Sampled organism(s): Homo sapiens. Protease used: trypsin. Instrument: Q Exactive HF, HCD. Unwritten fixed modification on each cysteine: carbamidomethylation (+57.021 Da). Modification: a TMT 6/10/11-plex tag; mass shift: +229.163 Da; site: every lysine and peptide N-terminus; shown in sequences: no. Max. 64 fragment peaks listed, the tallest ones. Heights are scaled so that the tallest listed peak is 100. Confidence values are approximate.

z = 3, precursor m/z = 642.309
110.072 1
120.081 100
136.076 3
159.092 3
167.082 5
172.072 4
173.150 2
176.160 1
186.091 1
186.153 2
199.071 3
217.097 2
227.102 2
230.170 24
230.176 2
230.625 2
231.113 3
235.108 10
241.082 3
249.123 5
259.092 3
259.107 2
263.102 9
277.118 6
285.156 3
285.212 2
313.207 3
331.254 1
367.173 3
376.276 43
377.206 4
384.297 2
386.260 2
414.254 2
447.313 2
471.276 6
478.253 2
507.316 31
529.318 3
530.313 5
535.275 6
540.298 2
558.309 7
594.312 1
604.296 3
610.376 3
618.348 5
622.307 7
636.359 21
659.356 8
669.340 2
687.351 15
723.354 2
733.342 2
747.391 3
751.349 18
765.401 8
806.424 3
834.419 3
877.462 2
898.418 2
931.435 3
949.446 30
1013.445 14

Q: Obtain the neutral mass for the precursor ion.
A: 1923.905 Da, found by subtracting 1.00728 from the m/z and multiplying the difference by 3.

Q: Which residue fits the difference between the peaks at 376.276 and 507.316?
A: Difference 131.040, in line with methionine (M) (residue mass 131.040).

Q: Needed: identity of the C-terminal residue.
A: It is lysine (K).

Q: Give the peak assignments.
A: 120.08 imm F, 230.17 tag ion, 235.11 internal FD-CO, 241.08 internal EE-H2O, 249.12 internal EF-CO, 259.09 internal EE, 259.11 internal EF-H2O, 263.10 internal FD, 277.12 internal EF, 376.28 y(1), 377.21 b(1), 414.25 b(2)-CH4SO, 471.28 b(3)-CH4SO, 478.25 b(2), 507.32 y(2), 535.28 b(3), 558.31 b(4)-CH4SO, 594.31 a(4), 604.30 b(4)-H2O, 618.35 y(3)-H2O, 622.31 b(4), 636.36 y(3), 687.35 b(5)-CH4SO, 723.35 a(5), 733.34 b(5)-H2O, 747.39 y(4)-H2O, 751.35 b(5), 765.40 y(4), 834.42 b(6)-CH4SO, 898.42 b(6), 949.45 b(7)-CH4SO, 1013.45 b(7)

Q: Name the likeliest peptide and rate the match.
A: M[Oxidation]TGSEFDFEEMK
ID confidence: 99%

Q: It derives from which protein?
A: Rab GDP dissociation inhibitor beta (GDI2, P50395), residues 424 to 435.